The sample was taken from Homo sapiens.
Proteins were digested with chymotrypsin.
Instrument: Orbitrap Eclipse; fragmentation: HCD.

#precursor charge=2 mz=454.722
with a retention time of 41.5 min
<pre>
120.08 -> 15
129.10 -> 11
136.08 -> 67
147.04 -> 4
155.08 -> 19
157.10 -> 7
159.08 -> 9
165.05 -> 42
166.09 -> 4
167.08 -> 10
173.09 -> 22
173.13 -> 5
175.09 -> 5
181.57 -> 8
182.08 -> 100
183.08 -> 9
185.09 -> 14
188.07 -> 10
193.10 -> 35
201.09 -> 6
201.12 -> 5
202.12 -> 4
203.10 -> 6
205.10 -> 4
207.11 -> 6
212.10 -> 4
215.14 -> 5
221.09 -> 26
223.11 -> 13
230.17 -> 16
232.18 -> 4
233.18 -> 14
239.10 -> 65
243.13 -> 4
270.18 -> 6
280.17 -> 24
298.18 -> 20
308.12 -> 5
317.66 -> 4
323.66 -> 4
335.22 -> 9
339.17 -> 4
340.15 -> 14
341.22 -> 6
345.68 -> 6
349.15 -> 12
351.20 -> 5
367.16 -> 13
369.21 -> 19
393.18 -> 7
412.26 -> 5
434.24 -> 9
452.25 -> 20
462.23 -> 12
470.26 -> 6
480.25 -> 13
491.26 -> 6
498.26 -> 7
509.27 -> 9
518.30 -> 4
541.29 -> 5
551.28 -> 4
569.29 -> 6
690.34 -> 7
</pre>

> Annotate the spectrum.
y1: 182.08
Imm-Y: 136.08
y2: 239.10
y2-H2O: 221.09
internal PSL-H2O: 280.17
a2: 173.09
internal PSL: 298.18
internal APSL: 369.21
y3: 340.15
b4-H2O: 367.16
b5-H2O: 480.25
b2-H2O: 183.08
y4-H2O: 393.18
b5: 498.26
y7-H2O: 690.34
a5: 470.26
b2: 201.09
b6: 569.29
a6: 541.29
b6-H2O: 551.28

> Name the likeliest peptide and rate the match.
{"EAPSLATGY": "firm, 99%"}

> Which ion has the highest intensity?
The signal at m/z 182.08 is annotated y1: the last residue (Y), charge 1+.

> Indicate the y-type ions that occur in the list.
y1, y2 and y3.